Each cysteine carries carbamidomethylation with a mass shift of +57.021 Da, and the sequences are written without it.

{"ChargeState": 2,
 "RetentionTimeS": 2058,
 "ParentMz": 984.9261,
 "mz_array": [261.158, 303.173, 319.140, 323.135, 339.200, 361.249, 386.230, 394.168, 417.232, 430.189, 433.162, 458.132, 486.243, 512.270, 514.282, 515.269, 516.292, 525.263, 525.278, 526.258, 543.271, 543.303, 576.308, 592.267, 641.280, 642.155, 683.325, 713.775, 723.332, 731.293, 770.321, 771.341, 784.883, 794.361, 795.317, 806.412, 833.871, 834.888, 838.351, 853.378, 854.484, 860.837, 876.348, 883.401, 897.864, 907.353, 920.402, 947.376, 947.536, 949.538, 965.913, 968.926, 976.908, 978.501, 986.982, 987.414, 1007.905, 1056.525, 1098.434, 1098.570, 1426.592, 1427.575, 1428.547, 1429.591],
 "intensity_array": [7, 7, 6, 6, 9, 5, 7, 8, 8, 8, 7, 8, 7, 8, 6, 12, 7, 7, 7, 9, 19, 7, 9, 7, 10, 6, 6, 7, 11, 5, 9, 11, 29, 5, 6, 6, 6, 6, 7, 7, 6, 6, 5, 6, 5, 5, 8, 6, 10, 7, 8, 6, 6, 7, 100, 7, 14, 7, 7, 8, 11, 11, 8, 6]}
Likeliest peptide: EAGTALPDQYQEDASDMK
Confidence: 90%
Modifications: none
Calculated mass: 1967.8419 Da
Mass error: -2.1 ppm
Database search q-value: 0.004
From protein: Suppressor of IKBKE 1 (SIKE1, Q9BRV8)
Protein's organism: Homo sapiens
Residues the ladder does not order: A2-A5, P7-Q9, Y10-Q11, E12-K18
Fragment assignments: 430.19: b5, 525.26: b6-H2O, 543.27: b6, 713.78: y12²⁺, 770.32: y13²⁺, 795.32: y7, 883.40: b9, 920.40: y17²⁺, 1426.59: y12

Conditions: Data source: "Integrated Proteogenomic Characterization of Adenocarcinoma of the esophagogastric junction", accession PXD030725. In terms of species, the sample is from Homo sapiens. Proteomic and phosphoproteomic profiling of esophagogastric junction adenocarcinoma tumors and paired normal adjacent tissues from patients. The design supports tumor versus normal adjacent tissue comparisons and comparison of proteomic subtypes among tumors. Experimental condition: material: esophagogastric junction tissue. The protease here was trypsin. The instrument in this experiment was autoflex.